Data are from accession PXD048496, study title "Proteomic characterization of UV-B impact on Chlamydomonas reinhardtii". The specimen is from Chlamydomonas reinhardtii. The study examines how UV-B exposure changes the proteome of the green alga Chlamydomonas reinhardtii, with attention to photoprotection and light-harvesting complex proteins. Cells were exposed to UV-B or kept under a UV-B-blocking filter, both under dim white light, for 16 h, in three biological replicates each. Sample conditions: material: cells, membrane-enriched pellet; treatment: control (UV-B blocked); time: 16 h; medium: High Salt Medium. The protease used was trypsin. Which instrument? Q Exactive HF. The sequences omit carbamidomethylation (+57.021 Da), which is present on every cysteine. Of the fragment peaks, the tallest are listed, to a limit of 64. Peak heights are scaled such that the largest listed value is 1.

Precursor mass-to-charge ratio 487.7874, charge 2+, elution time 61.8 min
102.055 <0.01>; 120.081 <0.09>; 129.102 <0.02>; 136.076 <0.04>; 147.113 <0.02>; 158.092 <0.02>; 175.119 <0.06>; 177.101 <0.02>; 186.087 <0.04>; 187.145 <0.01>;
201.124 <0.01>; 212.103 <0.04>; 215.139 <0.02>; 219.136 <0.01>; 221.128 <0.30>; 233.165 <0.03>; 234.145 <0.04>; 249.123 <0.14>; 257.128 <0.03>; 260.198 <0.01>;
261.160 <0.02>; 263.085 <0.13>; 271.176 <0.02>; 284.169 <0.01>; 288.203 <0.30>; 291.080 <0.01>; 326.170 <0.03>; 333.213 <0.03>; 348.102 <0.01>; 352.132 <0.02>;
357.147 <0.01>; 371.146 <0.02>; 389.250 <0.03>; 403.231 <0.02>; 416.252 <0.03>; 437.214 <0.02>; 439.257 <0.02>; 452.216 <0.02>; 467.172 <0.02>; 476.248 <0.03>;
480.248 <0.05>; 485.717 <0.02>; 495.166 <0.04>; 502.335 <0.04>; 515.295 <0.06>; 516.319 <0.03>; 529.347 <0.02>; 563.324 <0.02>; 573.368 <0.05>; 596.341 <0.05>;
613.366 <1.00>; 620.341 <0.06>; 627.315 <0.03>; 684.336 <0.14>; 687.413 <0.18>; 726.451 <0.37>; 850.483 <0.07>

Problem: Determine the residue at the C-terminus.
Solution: The residue is arginine (R).

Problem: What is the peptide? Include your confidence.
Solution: TFLPLDLR 0.99

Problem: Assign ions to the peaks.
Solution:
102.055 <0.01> [?]; 120.081 <0.09> [imm(F)]; 129.102 <0.02> [?]; 136.076 <0.04> [?]; 147.113 <0.02> [?]; 158.092 <0.02> [y1-NH3]; 175.119 <0.06> [y1]; 177.101 <0.02> [?]; 186.087 <0.04> [?]; 187.145 <0.01> [?];
201.124 <0.01> [?]; 212.103 <0.04> [?]; 215.139 <0.02> [?]; 219.136 <0.01> [?]; 221.128 <0.30> [a2]; 233.165 <0.03> [internal FL-CO]; 234.145 <0.04> [?]; 249.123 <0.14> [b2]; 257.128 <0.03> [?]; 260.198 <0.01> [?];
261.160 <0.02> [internal FL]; 263.085 <0.13> [?]; 271.176 <0.02> [y2-NH3]; 284.169 <0.01> [?]; 288.203 <0.30> [y2]; 291.080 <0.01> [?]; 326.170 <0.03> [internal PLD]; 333.213 <0.03> [?]; 348.102 <0.01> [?]; 352.132 <0.02> [?];
357.147 <0.01> [?]; 371.146 <0.02> [?]; 389.250 <0.03> [?]; 403.231 <0.02> [y3]; 416.252 <0.03> [?]; 437.214 <0.02> [?]; 439.257 <0.02> [internal LPLD]; 452.216 <0.02> [?]; 467.172 <0.02> [?]; 476.248 <0.03> [?];
480.248 <0.05> [?]; 485.717 <0.02> [?]; 495.166 <0.04> [?]; 502.335 <0.04> [?]; 515.295 <0.06> [?]; 516.319 <0.03> [y4]; 529.347 <0.02> [?]; 563.324 <0.02> [?]; 573.368 <0.05> [?]; 596.341 <0.05> [y5-NH3];
613.366 <1.00> [y5]; 620.341 <0.06> [?]; 627.315 <0.03> [?]; 684.336 <0.14> [?]; 687.413 <0.18> [?]; 726.451 <0.37> [y6]; 850.483 <0.07> [?]

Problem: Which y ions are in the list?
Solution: y1, y2, y3, y4, y5 and y6.

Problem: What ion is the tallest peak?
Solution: The peak at m/z 613.366 belongs to y5, i.e. the last 5 residues (PLDLR), charge 1+.

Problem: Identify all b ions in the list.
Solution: b2.